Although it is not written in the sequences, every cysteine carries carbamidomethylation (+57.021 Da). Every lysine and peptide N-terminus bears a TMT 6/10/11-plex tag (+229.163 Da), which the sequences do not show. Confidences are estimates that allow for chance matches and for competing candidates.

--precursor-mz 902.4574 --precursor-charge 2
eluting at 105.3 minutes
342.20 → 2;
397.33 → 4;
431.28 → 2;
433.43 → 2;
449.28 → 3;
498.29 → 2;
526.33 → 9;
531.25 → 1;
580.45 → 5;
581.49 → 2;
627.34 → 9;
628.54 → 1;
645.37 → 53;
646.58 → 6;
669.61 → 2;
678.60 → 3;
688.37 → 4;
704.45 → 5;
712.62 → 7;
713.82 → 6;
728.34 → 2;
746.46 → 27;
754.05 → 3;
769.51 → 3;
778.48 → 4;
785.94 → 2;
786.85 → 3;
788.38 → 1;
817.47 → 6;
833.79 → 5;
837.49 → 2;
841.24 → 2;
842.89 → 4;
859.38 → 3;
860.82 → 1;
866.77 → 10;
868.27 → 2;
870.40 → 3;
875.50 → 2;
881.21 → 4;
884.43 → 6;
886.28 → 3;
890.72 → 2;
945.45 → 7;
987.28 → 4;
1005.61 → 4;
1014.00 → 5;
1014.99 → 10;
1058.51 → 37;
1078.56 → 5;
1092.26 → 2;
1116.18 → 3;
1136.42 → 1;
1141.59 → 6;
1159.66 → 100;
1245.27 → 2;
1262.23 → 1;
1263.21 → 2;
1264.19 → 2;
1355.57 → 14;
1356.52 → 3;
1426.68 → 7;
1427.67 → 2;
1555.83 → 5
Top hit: SELEEQLTPVAEET
Confidence: 99%
Competing matches: none
Modifications: only the fixed ones | Chemical formula: C74[13C]4H127N16[15N]O31 | Calculated monoisotopic mass: 1802.8988 Da | Mass error: +0.8 ppm | Matched intensity: 65% | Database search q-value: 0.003 | Source protein: Apolipoprotein E (APOE, P02649) | Residues: 94-107 | Taxon: Homo sapiens | Observed mass: 1802.900 Da | Specificity: one end was not made by the enzyme
Annotation:
y4: 449.28
y6: 645.37
y7: 746.46
y8: 859.38
b4: 688.37
b5: 817.47
b6: 945.45
b7: 1058.51
b8: 1159.66
b10: 1355.57
b11: 1426.68
b12: 1555.83
y4-H2O: 431.28
y6-H2O: 627.34
y7-H2O: 728.34
b8-H2O: 1141.59
y6-H2O isotope: 628.54
b10 isotope: 1356.52
b11 isotope: 1427.67

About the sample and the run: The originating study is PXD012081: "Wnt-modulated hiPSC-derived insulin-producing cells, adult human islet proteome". The biological material was derived from Homo sapiens. Experimental condition: run type: fraction series; material: hiPSC-derived pancreatic endocrine cells and adult pancreatic islets (mixed in TMT pool); extract: basic pH reversed-phase peptide fraction. Enzymatic digestion was performed using trypsin. Run on Orbitrap Fusion, fragmented with CID. Fragments were measured at unit resolution, so match them within 0.5 m/z.